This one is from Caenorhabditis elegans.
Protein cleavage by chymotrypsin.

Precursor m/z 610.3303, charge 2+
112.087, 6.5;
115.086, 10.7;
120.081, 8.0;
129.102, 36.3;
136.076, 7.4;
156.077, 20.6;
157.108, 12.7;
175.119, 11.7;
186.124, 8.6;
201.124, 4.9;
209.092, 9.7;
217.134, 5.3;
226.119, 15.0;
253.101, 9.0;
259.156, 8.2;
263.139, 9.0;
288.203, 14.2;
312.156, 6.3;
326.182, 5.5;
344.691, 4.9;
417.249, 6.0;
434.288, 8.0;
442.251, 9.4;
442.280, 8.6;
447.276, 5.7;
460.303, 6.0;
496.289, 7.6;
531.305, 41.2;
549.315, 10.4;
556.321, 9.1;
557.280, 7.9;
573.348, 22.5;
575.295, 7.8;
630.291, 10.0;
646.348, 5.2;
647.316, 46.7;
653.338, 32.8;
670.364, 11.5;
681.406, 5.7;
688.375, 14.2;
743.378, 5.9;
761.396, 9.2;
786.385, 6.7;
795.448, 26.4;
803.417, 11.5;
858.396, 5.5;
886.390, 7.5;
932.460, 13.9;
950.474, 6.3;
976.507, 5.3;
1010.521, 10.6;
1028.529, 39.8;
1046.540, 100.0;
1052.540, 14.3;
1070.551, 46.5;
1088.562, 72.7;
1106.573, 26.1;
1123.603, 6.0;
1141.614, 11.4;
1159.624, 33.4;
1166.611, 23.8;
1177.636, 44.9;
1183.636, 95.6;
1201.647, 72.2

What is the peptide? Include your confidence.
RFLDDRERL [0.99]

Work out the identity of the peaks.
112.087,immonium R-NH3
120.081,immonium F
288.203,y2
344.691,y5^2+
417.249,y3
442.251,int RER
556.321,y4-NH3
557.280,int DRER
573.348,y4
630.291,b5-NH3
647.316,b5
670.364,y5-H2O
688.375,y5
786.385,b6-NH3
803.417,b6
932.460,b7
1070.551,b8-H2O
1088.562,b8

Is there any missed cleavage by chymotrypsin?
Yes; the enzyme missed 2, after F2 and L3.

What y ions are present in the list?
y2, y3, y4 and y5.